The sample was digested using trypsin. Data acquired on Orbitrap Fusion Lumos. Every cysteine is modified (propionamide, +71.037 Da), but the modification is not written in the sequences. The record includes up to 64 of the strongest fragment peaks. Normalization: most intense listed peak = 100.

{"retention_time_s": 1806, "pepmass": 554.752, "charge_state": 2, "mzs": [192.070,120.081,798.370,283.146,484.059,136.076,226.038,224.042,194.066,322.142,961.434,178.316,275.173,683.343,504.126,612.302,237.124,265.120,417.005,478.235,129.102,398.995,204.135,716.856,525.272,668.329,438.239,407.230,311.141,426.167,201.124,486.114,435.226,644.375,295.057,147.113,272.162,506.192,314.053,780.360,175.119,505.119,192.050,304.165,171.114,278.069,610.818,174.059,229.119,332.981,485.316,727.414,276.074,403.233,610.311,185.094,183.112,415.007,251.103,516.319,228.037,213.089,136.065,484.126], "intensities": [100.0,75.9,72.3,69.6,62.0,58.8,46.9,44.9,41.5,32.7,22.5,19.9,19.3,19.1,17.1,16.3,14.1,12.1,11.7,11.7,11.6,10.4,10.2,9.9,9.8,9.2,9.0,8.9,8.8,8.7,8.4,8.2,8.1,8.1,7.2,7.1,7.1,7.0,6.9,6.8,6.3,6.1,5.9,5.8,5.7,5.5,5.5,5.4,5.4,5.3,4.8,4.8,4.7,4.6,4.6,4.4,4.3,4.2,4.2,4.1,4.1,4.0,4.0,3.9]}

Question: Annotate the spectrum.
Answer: y1 +K (147.11) | y2 +G (204.14) | y3 +A (275.17) | y4 +Y (438.24) | y5 +S (525.27) | y6 +S (612.30) | y7 +A (683.34) | y8 +D (798.37) | y9 +Y (961.43) | b2 +FY (311.14) | b3 +D (426.17) | y1-H2O (129.10) | y8-H2O (780.36) | a2 (283.15) | SYA internal (322.14) | immonium F (120.08) | immonium Y (136.08)

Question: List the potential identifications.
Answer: FYDASSYAGK (prob. 0.99)

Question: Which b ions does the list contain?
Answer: b2 and b3.

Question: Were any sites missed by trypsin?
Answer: No.